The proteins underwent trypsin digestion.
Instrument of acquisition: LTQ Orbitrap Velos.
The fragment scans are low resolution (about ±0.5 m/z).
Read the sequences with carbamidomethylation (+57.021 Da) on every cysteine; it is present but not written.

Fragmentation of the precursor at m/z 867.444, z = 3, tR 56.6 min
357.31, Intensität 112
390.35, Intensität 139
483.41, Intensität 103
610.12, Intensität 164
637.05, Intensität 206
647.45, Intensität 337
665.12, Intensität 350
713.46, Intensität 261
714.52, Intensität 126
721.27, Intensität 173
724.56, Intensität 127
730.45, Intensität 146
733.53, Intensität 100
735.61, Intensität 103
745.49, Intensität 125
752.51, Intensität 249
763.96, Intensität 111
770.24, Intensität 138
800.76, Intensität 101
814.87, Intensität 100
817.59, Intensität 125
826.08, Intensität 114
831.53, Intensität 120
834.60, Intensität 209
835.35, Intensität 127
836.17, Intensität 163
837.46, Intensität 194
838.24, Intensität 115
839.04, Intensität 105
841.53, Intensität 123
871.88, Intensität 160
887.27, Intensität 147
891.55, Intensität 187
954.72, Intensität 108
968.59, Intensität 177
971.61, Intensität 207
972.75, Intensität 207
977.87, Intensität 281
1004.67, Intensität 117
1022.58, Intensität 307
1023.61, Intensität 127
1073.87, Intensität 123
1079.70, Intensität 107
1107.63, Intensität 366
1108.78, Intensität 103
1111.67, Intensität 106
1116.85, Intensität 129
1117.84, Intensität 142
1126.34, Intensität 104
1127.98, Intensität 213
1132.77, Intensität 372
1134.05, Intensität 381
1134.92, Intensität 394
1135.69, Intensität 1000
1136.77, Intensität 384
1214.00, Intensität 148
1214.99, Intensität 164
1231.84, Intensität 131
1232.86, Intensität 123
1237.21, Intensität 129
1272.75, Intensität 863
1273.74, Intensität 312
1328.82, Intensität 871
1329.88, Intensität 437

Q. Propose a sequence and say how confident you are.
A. RPIEFSEYIHPVCLPDKETAAK [almost certain]

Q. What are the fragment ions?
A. 390.35 = y(4); 647.45 = y(6); 1132.77 = y(10); 1231.84 = y(11); 1328.82 = y(12); 665.12 = y(12)++; 733.53 = y(13)++; 1117.84 = y(19)++; 730.45 = b(6); 1022.58 = b(8); 1135.69 = b(9); 1272.75 = b(10); 637.05 = b(10)++; 977.87 = b(16)++; 713.46 = b(6)-NH3; 1004.67 = b(8)-H2O; 968.59 = b(16)-H2O++; 831.53 = a(7); 745.49 = y(7)-NH3 or y(19)+++; 841.53 = b(7)-H2O or y(8)-H2O; 871.88 = y(15)++ or b(14)++; 714.52 = b(6)-NH3 M+1; 1023.61 = b(8) M+1; 1136.77 = b(9) M+1; 1232.86 = y(11) M+1; 1273.74 = b(10) M+1; 1329.88 = y(12) M+1

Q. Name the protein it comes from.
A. Prothrombin (JEQ12_006507, A0A835ZZW7), residues 471 to 492; the same sequence is also encoded elsewhere (other genes: 1).

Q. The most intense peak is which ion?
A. Peak m/z 1135.69 -> b(9): the first 9 residues (RPIEFSEYI), charge 1+.

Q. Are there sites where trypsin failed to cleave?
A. It contains 1, located after K17.

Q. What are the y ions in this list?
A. y4, y6, y10, y11, y12, y13 and y19.